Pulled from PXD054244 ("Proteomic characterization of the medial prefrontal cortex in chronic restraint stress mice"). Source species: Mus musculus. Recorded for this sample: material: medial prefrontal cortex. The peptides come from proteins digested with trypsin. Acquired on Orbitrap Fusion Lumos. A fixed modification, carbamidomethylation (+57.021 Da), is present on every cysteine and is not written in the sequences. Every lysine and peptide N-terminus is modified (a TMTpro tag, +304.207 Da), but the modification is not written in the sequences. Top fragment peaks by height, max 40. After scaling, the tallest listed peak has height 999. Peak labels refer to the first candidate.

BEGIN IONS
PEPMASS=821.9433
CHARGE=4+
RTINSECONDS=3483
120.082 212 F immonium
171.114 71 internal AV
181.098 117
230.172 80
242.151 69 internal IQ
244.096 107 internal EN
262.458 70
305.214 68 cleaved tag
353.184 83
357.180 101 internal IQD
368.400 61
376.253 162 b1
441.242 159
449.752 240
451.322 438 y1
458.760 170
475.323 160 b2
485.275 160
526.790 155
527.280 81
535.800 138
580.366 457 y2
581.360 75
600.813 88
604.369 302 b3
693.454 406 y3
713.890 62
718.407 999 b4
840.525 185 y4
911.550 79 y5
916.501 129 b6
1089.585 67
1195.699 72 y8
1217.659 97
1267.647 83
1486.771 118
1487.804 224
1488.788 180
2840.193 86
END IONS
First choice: AVENPTATEIQDVCSAVGLNAFLEK (probable, 90%)
Elemental formula: C131[13C]14H236N32[15N]4O47S; Precursor mass error: +5.6 ppm; Cleavages seen: 11 of 24; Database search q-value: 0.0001; Order taken from the database: P5-T6, A7-V17, G18-N20